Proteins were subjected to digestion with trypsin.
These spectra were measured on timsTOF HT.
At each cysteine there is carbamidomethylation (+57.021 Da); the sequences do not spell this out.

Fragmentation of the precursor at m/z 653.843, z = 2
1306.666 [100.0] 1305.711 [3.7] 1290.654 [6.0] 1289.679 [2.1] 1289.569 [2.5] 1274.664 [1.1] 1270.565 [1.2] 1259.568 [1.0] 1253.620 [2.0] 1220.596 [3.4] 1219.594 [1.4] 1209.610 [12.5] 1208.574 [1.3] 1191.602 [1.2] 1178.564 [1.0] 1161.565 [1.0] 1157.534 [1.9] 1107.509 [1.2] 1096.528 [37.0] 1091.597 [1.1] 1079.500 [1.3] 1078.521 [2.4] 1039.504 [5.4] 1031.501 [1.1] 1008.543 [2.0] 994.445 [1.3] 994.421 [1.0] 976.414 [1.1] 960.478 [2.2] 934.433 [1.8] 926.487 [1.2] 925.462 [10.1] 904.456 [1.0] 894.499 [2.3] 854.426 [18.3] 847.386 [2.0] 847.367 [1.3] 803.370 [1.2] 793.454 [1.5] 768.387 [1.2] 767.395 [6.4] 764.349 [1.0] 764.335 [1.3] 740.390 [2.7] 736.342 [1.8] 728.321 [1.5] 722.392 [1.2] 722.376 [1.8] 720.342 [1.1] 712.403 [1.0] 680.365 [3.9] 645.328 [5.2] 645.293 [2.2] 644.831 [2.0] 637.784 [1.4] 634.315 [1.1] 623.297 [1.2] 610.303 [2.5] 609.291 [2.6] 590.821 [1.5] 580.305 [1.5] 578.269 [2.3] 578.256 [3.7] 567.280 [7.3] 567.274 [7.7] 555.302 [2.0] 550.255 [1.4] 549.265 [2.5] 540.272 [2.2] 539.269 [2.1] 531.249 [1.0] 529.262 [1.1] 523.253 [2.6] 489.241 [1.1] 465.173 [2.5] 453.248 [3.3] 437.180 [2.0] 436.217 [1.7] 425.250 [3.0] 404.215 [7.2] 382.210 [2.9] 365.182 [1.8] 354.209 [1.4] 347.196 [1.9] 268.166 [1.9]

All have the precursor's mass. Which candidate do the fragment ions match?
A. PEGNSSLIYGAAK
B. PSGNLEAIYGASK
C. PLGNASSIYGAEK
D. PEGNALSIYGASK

Option C, PLGNASSIYGAEK.

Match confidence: very high
Explained peaks:
268.166 → b(3)
347.196 → y(3)
365.182 → b(4)-NH3
382.210 → b(4)
404.215 → y(4)
425.250 → a(5)
436.217 → b(5)-NH3
453.248 → b(5)
523.253 → b(6)-NH3
540.272 → b(6)
549.265 → y(5)-H2O
550.255 → y(5)-NH3
567.280 → y(5)
609.291 → b(7)-H2O
644.831 → prec-H2O++
645.328 → prec-NH3++
680.365 → y(6)
712.403 → a(8)
722.376 → b(8)-H2O
740.390 → b(8)
767.395 → y(7)
854.426 → y(8)
925.462 → y(9)
960.478 → b(10)
1031.501 → b(11)
1039.504 → y(10)
1078.521 → y(11)-H2O
1079.500 → y(11)-NH3
1096.528 → y(11)
1191.602 → y(12)-H2O
1209.610 → y(12)
1306.666 → prec